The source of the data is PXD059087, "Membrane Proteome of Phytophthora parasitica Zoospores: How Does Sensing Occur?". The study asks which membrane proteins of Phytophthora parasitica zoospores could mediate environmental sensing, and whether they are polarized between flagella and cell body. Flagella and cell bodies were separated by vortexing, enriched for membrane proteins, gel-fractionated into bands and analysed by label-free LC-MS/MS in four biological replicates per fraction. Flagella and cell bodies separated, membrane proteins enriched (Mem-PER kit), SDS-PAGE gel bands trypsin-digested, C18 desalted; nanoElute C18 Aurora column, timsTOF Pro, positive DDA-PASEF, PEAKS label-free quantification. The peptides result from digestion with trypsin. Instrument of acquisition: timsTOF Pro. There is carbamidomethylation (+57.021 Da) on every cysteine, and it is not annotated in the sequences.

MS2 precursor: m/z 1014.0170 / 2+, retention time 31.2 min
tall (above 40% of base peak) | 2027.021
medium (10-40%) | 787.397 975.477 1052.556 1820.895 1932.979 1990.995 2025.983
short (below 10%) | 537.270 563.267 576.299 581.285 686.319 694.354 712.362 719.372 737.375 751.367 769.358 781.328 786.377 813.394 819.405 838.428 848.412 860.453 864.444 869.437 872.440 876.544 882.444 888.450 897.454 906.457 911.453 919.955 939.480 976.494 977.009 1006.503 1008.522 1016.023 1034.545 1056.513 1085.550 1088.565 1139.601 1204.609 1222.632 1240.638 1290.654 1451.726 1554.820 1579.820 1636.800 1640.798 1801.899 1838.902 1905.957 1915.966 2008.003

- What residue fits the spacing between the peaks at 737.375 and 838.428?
  The residue matching the gap of 101.053 is threonine (T), residue mass 101.048.

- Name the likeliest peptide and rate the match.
  NWVHSITTISTPNQGTTLG
Probability correct: 0.99
Lower-ranked matches: none in contention

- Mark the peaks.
  m/z 576.299: y6+
m/z 787.397: y8+
m/z 888.450: y9+
m/z 975.477: y10+
m/z 1088.565: y11+
m/z 1290.654: y13+
m/z 737.375: b6+
m/z 838.428: b7+
m/z 939.480: b8+
m/z 1052.556: b9+
m/z 1139.601: b10+
m/z 1240.638: b11+
m/z 1451.726: b13+
m/z 1636.800: b15+
m/z 869.437: b16++
m/z 1838.902: b17+
m/z 919.955: b17++
m/z 976.494: b18++
m/z 719.372: b6-H2O+
m/z 1034.545: b9-H2O+
m/z 1222.632: b11-H2O+
m/z 1820.895: b17-H2O+
m/z 911.453: b17-NH3++
m/z 2027.021: parent+

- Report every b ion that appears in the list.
  b6, b7, b8, b9, b10, b11, b13, b15, b16, b17 and b18.

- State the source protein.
  Lipase (AM587_10003767, W2GWB4), residues 175 to 193 (not unique: other genes encoding it, 1).

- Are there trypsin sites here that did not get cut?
  Count: 0.

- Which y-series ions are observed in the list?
  y6, y8, y9, y10, y11 and y13.